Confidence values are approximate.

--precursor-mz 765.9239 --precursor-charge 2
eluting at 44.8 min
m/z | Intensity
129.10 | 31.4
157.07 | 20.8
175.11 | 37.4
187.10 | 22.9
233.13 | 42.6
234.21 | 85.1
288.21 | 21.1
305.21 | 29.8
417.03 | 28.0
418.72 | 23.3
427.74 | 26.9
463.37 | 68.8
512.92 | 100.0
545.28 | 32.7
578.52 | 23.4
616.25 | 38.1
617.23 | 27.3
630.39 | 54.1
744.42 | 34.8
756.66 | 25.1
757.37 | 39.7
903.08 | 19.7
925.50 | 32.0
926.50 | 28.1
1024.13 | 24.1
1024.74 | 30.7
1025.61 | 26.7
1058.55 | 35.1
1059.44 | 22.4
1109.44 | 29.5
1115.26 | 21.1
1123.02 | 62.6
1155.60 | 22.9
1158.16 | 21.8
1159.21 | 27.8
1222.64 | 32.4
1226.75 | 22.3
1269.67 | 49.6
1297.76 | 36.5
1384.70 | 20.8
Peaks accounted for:
m/z 234.21: y2 +SK
m/z 305.21: y3 +A
m/z 427.74: b9^2+
m/z 925.50: b10 +A
m/z 463.37: b10^2+
m/z 1024.74: b11 +V
m/z 512.92: b11^2+
m/z 1155.60: b12 +M
m/z 578.52: b12^2+
m/z 1226.75: b13 +A
m/z 1297.76: b14 +A
m/z 1384.70: b15 +S
m/z 288.21: y3-NH3
m/z 129.10: a1 or y1-H2O
m/z 757.37: parent-H2O^2+
Sequence: RGLNVAATAAVMAASK
Reliability: 0.90
Also possible: none
Modified residues: none
Chemical formula: C64H115N21O20S
Explained intensity: 43%
Bonds covered: 7 of 15
Source protein: Receptor expression-enhancing protein 1 (Reep1, Q8BGH4)
Protein positions: 124-139
Order taken from the database: R1-A9

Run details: This sample is of Mus musculus origin. Sample details: strain: Swiss; material: brain synaptic membrane fraction; time: postnatal day 15. The proteins were cleaved with trypsin. The measurements used Orbitrap Fusion as the mass spectrometer and HCD for fragmentation. MS2 resolution: low (0.5 m/z tolerance).